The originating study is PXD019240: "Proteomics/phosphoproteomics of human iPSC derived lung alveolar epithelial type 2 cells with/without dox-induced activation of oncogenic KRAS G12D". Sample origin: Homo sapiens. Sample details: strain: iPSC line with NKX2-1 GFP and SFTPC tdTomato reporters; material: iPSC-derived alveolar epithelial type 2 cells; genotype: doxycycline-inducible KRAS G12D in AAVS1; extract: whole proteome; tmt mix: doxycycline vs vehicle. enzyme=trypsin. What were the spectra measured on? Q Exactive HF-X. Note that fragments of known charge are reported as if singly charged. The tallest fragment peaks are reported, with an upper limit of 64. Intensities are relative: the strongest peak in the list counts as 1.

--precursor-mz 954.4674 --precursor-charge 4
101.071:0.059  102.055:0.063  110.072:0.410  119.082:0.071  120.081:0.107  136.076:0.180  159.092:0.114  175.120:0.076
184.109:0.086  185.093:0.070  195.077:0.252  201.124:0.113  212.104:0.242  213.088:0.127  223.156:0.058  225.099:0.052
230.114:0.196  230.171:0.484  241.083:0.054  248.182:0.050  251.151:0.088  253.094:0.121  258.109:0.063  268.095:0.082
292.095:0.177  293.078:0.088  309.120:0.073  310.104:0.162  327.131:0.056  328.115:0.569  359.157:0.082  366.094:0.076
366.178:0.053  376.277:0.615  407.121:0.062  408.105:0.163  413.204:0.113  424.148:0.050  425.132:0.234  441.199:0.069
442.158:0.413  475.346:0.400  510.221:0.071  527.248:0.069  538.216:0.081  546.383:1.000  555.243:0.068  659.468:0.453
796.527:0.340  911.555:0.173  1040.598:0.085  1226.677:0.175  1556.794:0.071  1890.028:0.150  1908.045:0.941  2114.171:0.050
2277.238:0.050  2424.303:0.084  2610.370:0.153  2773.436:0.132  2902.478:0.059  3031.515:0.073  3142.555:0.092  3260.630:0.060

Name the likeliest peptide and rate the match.
  NPDDITQEEYGEFYK[TMT6plex]SLTNDWEDHLAVK[TMT6plex]	firm

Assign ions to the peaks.
546.383: y(3)
376.277: y(1)
328.115: internal-PDD
230.171: intact tag
659.468: y(4)
442.158: b(4)
110.072: immonium H
475.346: y(2)
796.527: y(5)
195.077: b(2)-NH3
212.104: b(2)
425.132: b(4)-NH3
230.114: internal-TQ
136.076: immonium Y
1226.677: y(8)
911.555: y(6)
310.104: b(3)-NH3
2610.370: y(18)
2773.436: y(19)
213.088: internal-PD
253.094: internal-DH
159.092: immonium W
201.124: internal-SL
120.081: immonium F
3142.555: y(22)-NH3
251.151: internal-HL
184.109: a(2)
1040.598: y(7)
2424.303: y(16)
359.157: internal-TQE
538.216: b(5)-NH3
3031.515: y(21)
309.120: b(3)-H2O
1556.794: y(11)
185.093: internal-PD-CO
527.248: a(5)
441.199: internal-PDDI
555.243: b(5)
102.055: immonium E
258.109: internal-QE
3260.630: y(23)
101.071: immonium Q
2902.478: y(20)
223.156: internal-HL-CO
327.131: b(3)
366.178: internal-DHL
225.099: internal-DH-CO
424.148: b(4)-H2O
2277.238: y(15)
2114.171: y(14)

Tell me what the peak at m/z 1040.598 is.
Peak m/z 1040.598 -> y(7): the last 7 residues (EDHLAVK), charge 1+.

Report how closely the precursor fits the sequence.
Theoretical m/z = 954.4677, thus error = -0.3 ppm.

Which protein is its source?
Heat shock protein HSP 90-beta (HSP90AB1, P08238), residues 292 to 319.

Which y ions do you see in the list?
y1, y2, y3, y4, y5, y6, y7, y8, y11, y14, y15, y16, y18, y19, y20, y21 and y23.